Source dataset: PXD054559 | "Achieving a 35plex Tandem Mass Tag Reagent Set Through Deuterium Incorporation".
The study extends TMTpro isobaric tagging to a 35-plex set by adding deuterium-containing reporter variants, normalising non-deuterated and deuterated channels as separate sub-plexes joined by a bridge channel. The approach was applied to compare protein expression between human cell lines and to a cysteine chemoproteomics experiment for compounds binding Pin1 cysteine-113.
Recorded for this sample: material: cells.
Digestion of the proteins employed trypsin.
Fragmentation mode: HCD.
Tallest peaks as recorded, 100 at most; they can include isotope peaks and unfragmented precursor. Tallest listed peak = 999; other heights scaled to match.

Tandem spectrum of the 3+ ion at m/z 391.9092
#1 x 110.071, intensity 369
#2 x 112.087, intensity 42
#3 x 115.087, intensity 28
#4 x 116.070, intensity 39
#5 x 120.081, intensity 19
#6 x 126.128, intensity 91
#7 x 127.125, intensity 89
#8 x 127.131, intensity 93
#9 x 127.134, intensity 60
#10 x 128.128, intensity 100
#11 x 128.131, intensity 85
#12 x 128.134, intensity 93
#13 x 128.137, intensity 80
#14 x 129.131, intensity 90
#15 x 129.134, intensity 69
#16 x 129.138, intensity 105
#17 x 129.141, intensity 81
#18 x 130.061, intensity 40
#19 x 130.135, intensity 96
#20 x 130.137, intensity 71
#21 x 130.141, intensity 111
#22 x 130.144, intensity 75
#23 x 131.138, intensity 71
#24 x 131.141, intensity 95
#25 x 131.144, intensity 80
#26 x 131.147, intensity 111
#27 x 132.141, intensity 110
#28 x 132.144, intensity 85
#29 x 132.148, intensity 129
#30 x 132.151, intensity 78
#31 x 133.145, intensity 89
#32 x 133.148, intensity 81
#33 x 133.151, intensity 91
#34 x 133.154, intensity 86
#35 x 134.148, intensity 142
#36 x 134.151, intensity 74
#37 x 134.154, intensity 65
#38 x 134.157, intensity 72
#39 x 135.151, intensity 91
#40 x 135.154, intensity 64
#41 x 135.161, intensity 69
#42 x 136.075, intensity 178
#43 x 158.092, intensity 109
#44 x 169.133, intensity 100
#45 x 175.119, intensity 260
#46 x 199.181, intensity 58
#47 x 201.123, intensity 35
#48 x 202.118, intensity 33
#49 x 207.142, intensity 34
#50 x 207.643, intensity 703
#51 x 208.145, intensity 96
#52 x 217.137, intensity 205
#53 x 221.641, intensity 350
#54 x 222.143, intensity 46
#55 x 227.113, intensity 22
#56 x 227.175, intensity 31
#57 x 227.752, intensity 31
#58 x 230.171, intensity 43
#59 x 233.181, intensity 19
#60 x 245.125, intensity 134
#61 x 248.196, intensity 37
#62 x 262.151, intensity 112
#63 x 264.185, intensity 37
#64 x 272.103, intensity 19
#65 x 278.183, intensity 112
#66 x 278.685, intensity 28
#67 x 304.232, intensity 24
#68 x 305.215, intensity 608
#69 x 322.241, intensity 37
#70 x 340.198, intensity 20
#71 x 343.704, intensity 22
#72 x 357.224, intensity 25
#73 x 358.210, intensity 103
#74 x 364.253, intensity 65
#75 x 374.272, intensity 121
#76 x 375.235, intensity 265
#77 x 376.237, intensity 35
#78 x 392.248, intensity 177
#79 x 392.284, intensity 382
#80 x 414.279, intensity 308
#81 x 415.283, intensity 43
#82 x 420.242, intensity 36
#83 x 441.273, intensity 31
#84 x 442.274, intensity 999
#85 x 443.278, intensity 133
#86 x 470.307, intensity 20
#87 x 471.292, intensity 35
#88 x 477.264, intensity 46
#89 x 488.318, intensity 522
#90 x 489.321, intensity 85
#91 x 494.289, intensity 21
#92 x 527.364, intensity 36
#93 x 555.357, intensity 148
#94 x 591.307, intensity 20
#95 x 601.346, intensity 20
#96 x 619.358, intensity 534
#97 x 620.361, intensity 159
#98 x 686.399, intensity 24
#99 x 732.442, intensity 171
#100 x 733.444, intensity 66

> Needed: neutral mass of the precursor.
The value is 1172.706 Da, the product of (m/z − 1.00728) and 3.

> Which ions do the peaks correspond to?
  175.119 y1+
  262.151 y2+
  375.235 y3+
  488.318 y4+
  619.358 y5+
  732.442 y6+
  442.274 b1+
  221.641 b1++
  555.357 b2+
  278.183 b2++
  686.399 b3+
  343.704 b3++
  158.092 y1-NH3+
  245.125 y2-NH3+
  357.224 y3-H2O+
  358.210 y3-NH3+
  470.307 y4-H2O+
  471.292 y4-NH3+
  601.346 y5-H2O+
  414.279 a1+
  527.364 a2+
  199.181 LL-CO internal
  201.123 LS internal
  227.175 LL internal
  110.071 imm. H
  112.087 imm. R-NH3
  305.215 whole tag
  126.128 reporter ion
  127.125 reporter ion
  127.131 reporter ion
  127.134 reporter ion
  128.128 reporter ion
  128.131 reporter ion
  128.134 reporter ion
  128.137 reporter ion
  129.131 reporter ion
  129.134 reporter ion
  129.138 reporter ion
  129.141 reporter ion
  130.135 reporter ion
  130.137 reporter ion
  130.141 reporter ion
  130.144 reporter ion
  131.138 reporter ion
  131.141 reporter ion
  131.144 reporter ion
  131.147 reporter ion
  132.141 reporter ion
  132.144 reporter ion
  132.148 reporter ion
  132.151 reporter ion
  133.145 reporter ion
  133.148 reporter ion
  133.151 reporter ion
  133.154 reporter ion
  134.148 reporter ion
  134.151 reporter ion
  134.154 reporter ion
  134.157 reporter ion
  135.151 reporter ion
  135.154 reporter ion
  135.161 reporter ion
  222.143 b1++ iso1
  278.685 b2++ iso1
  376.237 y3+ iso1
  415.283 a1+ iso1
  443.278 b1+ iso1
  489.321 y4+ iso1
  620.361 y5+ iso1
  733.444 y6+ iso1

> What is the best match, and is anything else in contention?
[TMTpro]-HLMLLSR
Estimated probability: 99%

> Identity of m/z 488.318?
At m/z 488.318 the ion is y4+, which denotes the last 4 residues (LLSR), charge 1+.